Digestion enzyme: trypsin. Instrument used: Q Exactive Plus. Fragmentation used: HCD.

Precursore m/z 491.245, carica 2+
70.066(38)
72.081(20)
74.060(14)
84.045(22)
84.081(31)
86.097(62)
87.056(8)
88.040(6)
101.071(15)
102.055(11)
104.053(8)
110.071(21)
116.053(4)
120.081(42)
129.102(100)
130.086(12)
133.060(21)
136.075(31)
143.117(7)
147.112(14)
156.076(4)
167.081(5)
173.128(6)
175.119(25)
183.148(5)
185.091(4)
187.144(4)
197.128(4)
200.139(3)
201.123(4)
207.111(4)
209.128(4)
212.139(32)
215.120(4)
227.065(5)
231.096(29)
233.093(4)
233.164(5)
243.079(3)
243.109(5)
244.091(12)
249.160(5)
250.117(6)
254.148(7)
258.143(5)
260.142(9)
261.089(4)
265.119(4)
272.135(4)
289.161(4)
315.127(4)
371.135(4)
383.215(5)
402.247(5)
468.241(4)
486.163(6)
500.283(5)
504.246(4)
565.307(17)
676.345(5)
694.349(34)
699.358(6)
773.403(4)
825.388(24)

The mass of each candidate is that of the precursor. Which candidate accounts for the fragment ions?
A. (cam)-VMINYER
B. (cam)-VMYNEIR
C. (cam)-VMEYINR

Answer: C ((cam)-VMEYINR).

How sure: very likely
Interpreted peaks: 72.081 is imm V; 84.045 is imm E-H2O; 86.097 is imm L/I; 87.056 is imm N; 102.055 is imm E; 104.053 is imm M; 129.102 is a1; 136.075 is imm Y; 175.119 is y1; 233.093 is int. ME-CO; 243.079 is int. ME-H2O; 260.142 is a2; 261.089 is int. ME; 272.135 is y2-NH3; 289.161 is y2; 402.247 is y3; 565.307 is y4; 676.345 is y5-H2O; 694.349 is y5; 825.388 is y6